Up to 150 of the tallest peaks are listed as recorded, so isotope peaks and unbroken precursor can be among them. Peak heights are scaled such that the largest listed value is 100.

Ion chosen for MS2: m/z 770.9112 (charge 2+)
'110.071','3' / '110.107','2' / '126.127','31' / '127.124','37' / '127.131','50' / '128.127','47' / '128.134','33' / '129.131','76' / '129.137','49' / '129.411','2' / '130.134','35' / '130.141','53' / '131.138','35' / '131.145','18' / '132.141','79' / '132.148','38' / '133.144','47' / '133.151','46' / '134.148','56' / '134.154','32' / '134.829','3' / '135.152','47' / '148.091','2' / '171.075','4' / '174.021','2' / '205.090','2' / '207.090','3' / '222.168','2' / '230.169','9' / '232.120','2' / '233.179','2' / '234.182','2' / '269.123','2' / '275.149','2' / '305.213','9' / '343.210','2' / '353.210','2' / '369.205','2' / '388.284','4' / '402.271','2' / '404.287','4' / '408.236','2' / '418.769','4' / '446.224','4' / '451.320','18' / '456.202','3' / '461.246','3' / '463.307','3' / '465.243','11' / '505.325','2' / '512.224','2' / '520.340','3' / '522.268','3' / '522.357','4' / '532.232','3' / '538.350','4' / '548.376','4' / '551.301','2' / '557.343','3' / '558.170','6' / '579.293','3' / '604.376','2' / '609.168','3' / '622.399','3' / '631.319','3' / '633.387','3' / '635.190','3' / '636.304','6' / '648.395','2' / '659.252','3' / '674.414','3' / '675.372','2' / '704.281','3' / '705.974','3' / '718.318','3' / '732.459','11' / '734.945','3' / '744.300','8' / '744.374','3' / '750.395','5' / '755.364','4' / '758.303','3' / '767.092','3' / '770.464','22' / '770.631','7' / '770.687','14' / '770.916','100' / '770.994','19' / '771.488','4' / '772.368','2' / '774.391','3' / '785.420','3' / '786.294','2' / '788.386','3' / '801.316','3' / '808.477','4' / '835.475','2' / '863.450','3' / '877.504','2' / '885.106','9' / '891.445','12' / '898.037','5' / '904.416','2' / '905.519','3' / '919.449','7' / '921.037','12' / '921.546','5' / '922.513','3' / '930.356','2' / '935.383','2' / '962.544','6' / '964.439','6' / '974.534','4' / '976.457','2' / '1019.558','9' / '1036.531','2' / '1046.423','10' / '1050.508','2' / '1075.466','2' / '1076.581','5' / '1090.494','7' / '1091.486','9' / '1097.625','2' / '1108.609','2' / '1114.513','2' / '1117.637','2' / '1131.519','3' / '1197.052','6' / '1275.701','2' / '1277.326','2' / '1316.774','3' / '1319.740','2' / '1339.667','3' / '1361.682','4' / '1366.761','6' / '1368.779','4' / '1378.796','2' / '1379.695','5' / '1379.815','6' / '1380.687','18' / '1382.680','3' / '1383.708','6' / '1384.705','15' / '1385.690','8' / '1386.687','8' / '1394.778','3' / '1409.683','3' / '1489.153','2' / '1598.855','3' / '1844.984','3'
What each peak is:
mz,ion
126.127,reporter ion
127.124,reporter ion
127.131,reporter ion
128.127,reporter ion
128.134,reporter ion
129.131,reporter ion
129.137,reporter ion
130.134,reporter ion
130.141,reporter ion
131.138,reporter ion
131.145,reporter ion
132.141,reporter ion
132.148,reporter ion
133.144,reporter ion
133.151,reporter ion
134.148,reporter ion
134.154,reporter ion
135.152,reporter ion
305.213,intact tag
451.320,y1
465.243,b1
522.268,b2
551.301,a3
579.293,b3
604.376,y3-H2O
636.304,b4
770.916,parent(2+)
808.477,y4
891.445,a6
905.519,y5
919.449,b6
962.544,y6
976.457,b7
1019.558,y7
1076.581,y8
1090.494,b8
Leading candidate: [TMTpro]-C[Carbamidomethyl]GGGPWGNK[TMTpro]
Confidence in the match: near certain, 99%
Calculated mass: 1539.8113 Da; Backbone bonds with an ion: 8 of 8; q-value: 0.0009; Source protein: Aldehyde dehydrogenase 1A1 (ALDH1A1, P00352); Species: Homo sapiens; Peptide ends: one end was not made by the enzyme; Order taken from the database: none

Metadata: The sample originates from Homo sapiens. Sample conditions: run type: fraction series; material: spinal cord tissue; extract: high-pH reversed-phase peptide fraction; fraction: 06. Protein digestion was performed with trypsin. Mass spectrometer Orbitrap Astral, fragmentation HCD.